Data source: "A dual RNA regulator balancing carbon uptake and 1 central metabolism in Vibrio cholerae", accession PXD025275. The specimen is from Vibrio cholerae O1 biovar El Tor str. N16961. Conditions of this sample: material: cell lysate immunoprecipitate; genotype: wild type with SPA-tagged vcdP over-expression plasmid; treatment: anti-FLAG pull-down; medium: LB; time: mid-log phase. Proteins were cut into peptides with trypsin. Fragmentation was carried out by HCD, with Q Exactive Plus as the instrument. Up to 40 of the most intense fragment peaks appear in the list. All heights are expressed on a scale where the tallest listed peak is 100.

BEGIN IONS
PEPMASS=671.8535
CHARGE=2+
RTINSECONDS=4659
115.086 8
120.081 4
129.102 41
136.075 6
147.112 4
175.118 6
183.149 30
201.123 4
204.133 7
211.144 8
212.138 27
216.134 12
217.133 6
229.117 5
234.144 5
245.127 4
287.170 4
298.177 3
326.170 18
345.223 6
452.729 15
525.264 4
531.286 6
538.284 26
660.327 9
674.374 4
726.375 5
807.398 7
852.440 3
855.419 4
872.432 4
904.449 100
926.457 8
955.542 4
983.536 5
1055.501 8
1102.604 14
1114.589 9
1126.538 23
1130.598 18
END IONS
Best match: IDPIPFEADVAR
Conf.: 99%
Next best: none in contention
Formula: C61H95N15O19; Theoretical neutral mass: 1341.6929 Da; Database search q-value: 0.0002; Protein match: Multidrug resistance protein MdtA-like barrel-sandwich hybrid domain-containing protein (VC_A0047, Q9KNB8); Location: 94-105; Residues the ladder does not order: I1-D2, A8-D9, V10-A11
Assigned peaks:
120.08 immonium F
175.12 y1
201.12 a2
229.12 b2
298.18 a3
326.17 b3
345.22 y3
452.73 y8²⁺
531.29 y5
660.33 y6
807.40 y7
904.45 y8
1114.59 y10